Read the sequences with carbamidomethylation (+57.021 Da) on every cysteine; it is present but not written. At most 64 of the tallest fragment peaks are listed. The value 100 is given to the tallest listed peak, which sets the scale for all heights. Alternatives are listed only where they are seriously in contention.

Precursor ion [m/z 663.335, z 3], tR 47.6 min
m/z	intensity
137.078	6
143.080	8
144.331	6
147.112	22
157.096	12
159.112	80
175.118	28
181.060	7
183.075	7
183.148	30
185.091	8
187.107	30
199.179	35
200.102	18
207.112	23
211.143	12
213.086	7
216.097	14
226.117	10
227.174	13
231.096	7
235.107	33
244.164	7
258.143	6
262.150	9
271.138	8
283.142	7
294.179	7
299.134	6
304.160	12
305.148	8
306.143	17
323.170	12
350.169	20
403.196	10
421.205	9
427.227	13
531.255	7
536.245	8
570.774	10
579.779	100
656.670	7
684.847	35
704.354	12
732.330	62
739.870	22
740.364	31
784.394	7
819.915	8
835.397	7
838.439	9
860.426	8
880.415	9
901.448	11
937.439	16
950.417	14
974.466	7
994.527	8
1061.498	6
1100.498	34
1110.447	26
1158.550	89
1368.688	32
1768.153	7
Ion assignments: 175.118 is y1 +R | 304.160 is y2 +E | 732.330 is y6 | 860.426 is y7 +K | 974.466 is y8 +N | 1061.498 is y9 +S | 531.255 is y9++ | 1158.550 is y10 +P | 579.779 is y10++ | 1368.688 is y12 +PI | 684.847 is y12++ | 784.394 is y14++ +AQ | 819.915 is y15++ +A | 901.448 is y16++ +Y | 187.107 is b2 +SV | 350.169 is b3 +Y | 421.205 is b4 +A | 570.774 is y10-H2O++ | 739.870 is y13-H2O++ | 740.364 is y13-NH3++ | 403.196 is b4-H2O | 159.112 is a2 | 143.080 is internal AA | 157.096 is internal PS-CO | 183.148 is internal PI-CO | 185.091 is internal PS | 200.102 is internal AQ | 207.112 is internal YA-CO | 211.143 is internal PI | 226.117 is internal QP | 235.107 is internal YA | 271.138 is internal AAQ | 299.134 is internal PSN | 306.143 is internal YAA | 427.227 is internal PSNK
Candidate sequences:
  SVYAAQPIPSNKPAMEER (99%)
Calculated mass: 1986.9833 Da
Bond coverage: 11 of 17
From protein: cyclin-dependent kinase (CDK6, A0A671TN83)
Residues: 306-323
Observed mass: 1986.983 Da
Residues whose order the peaks leave open: S1-V2, A5-Q6, P7-I8, P13-E16
Apparently also in the isolation window: SQCDMAEELSR, charge 2, m/z 663.28; its peaks: 216.097 is b2 | 262.150 is y2 | 704.354 is y6 | 835.397 is y7 | 950.417 is y8 | 1110.447 is y9

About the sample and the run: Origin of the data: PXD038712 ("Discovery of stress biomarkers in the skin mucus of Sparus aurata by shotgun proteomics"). The sample derives from Sparus aurata. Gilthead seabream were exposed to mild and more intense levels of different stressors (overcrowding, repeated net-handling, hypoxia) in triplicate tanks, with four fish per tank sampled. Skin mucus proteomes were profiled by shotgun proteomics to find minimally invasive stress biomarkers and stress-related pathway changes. Sample details: material: skin mucus; treatment: hypoxia. Protein digestion was performed with trypsin. Run on Q Exactive.